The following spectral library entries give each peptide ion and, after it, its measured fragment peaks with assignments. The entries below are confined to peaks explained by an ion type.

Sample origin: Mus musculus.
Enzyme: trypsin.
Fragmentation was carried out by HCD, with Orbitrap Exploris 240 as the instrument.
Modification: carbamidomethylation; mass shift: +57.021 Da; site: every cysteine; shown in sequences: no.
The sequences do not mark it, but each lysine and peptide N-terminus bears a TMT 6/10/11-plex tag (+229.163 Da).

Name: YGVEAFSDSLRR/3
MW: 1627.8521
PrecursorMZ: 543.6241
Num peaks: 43
112.087 14 imm(R-NH3)
120.081 100 imm(F)
136.076 15 imm(Y)
158.092 4 y1-NH3
175.119 61 y1
222.656 4 y3++
230.170 22 whole tag
266.171 92 y4++
314.193 4 y2-NH3
323.685 5 y5++
365.238 4 a1
367.200 6 y6++
393.233 11 b1
427.278 5 y3-NH3
440.735 8 y7++
450.254 31 b2
476.253 19 y8++
514.308 22 y4-NH3
521.328 19 a3
531.335 12 y4
537.620 7 precursor-H2O+++
549.323 57 b3
618.819 14 y11++
629.335 13 y5-NH3
646.363 5 y5
650.370 12 a4
678.365 95 b4
715.382 6 y6-H2O
716.368 35 y6-NH3
721.408 8 a5
727.872 7 b11++
733.394 11 y6
749.402 61 b5
863.436 19 y7-NH3
868.477 5 a6
880.464 5 y7
896.469 10 b6
934.474 12 y8-NH3
951.500 5 y8
1062.525 5 y9-H2O
1063.515 10 y9-NH3
1098.530 17 b8
1219.611 6 y11-NH3
How sure: almost certain

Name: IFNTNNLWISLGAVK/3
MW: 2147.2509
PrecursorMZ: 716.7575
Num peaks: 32
120.081 4 imm(F)
159.091 100 imm(W)
173.128 7 internal-IS-CO
201.123 7 internal-IS
230.170 26 whole tag
258.144 3 internal-SLG
272.175 8 internal-LW-CO
300.171 5 internal-LW
315.258 3 a1
329.182 3 internal-SLGA
343.254 9 b1
376.275 54 y1
475.344 36 y2
490.322 11 b2
546.380 21 y3
603.402 92 y4
604.364 17 b3
687.400 3 b4-H2O
705.412 14 b4
791.461 3 a5
803.518 40 y6
819.455 22 b5
905.502 8 a6
916.479 5 b6-NH3
916.602 17 y7
933.498 79 b6
1018.587 13 a7
1029.558 5 b7-NH3
1046.582 69 b7
1102.681 4 y8
1204.667 2 a8
1232.662 8 b8
How sure: almost certain

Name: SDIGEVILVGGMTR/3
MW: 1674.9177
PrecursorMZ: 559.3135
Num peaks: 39
112.087 2 imm(R-NH3)
158.092 4 y1-NH3
175.119 13 y1
185.165 9 internal-VI-CO
187.071 5 internal-GE
199.180 4 internal-IL-CO
213.159 3 internal-VI
214.118 3 internal-VGG
227.175 2 internal-IL
230.170 6 whole tag
233.095 1 internal-MT
246.090 2 internal-GGM
259.140 9 y2-NH3
276.166 2 y2
317.202 2 b1
347.138 2 internal-GGMT
390.180 2 y3-NH3
407.207 1 y3
432.229 13 b2
447.203 2 y4-NH3
464.227 10 y4
504.224 4 y5-NH3
521.249 60 y5
545.313 9 b3
602.334 15 b4
603.295 2 y6-NH3
620.317 45 y6
703.381 15 a5
713.367 1 b5-H2O
731.376 100 b5
733.402 31 y7
802.449 10 a6
812.437 1 b6-H2O
829.455 1 y8-NH3
830.445 65 b6
846.486 10 y8
915.538 2 a7
943.529 19 b7
1056.610 3 b8
How sure: almost certain

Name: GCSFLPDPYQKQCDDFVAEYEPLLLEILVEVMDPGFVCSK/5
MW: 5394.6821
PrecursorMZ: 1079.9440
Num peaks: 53
120.080 43 imm(F)
136.075 37 imm(Y)
155.081 11 internal-PG
183.148 17 internal-LP-CO
199.180 6 internal-LL-CO
201.086 5 internal-AE
201.123 7 internal-VE-CO
211.143 21 internal-LP
213.086 12 internal-PD
227.174 9 internal-LL
229.118 11 internal-VE
230.169 16 whole tag
243.133 7 internal-LE
293.112 12 internal-EY
302.149 13 internal-PGF
312.172 6 y3++
324.227 21 internal-PLL
342.201 6 internal-LVE
356.217 10 internal-LLE
376.275 20 y1
389.181 7 internal-PYQ
401.218 6 internal-PGFV
437.311 8 internal-PLLL
463.306 31 y2
493.191 6 internal-AEYE
512.277 40 y7++
534.252 8 b3
566.354 22 internal-PLLLE
623.337 84 y3
679.437 17 internal-PLLLEI
681.321 29 b4
722.405 46 y4
766.410 6 a5
794.404 68 b5
869.474 10 y5
876.462 16 b11++
876.961 19 b11++ iso1
926.493 15 y6
940.490 13 b12++
1006.483 61 b7
1023.546 100 y7
1078.015 10 b14++
1135.533 31 b15++
1138.574 22 y8
1209.064 33 b16++
1258.599 32 b17++
1269.614 14 y9
1294.120 14 b18++
1358.639 34 b19++
1368.681 8 y10
1440.168 10 b20++
1497.722 7 y11
1504.692 37 b21++
How sure: almost certain

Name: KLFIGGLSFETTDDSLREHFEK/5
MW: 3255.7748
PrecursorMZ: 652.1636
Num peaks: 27
110.071 40 imm(H)
120.081 100 imm(F)
201.123 6 internal-LS
230.169 28 whole tag
376.275 40 y1
424.294 12 b3++
480.838 5 b4++
486.269 6 internal-SLRE
505.319 16 y2
509.347 10 b5++
537.858 53 b6++
594.400 42 b7++
628.911 40 b8-H2O++
637.857 23 y8++
637.916 79 b8++
695.368 20 y9++
702.445 9 b9-H2O++
711.453 13 b9++
752.883 26 y10++
775.970 13 b10++
803.406 20 y11++
803.907 24 y11++ iso1
853.931 25 y12++
909.446 8 y13-H2O++
909.945 10 y13-NH3++
918.450 9 y13++
918.951 11 y13++ iso1
How sure: almost certain

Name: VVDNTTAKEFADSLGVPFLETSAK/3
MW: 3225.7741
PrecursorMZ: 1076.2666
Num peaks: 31
120.081 19 imm(F)
217.133 10 internal-PF-CO
230.169 70 whole tag
245.128 12 internal-PF
329.238 22 b1
376.275 40 y1
428.306 12 b2
447.313 13 y2
534.344 19 y3
543.334 22 b3
635.392 22 y4
657.373 7 b4
708.908 14 b9++
764.434 19 y5
782.445 11 b10++
809.445 26 b11-NH3++
817.963 12 b11++
875.476 38 b12++
875.975 46 b12++ iso1
877.520 12 y6
918.990 32 b13++
966.529 12 b14-H2O++
975.534 18 b14++
995.538 10 b15-NH3++
1004.042 56 b15++
1024.585 7 y7
1053.582 26 b16++
1070.596 7 precursor-NH3+++
1121.639 100 y8
1277.730 9 y10
1477.844 11 y12
How sure: almost certain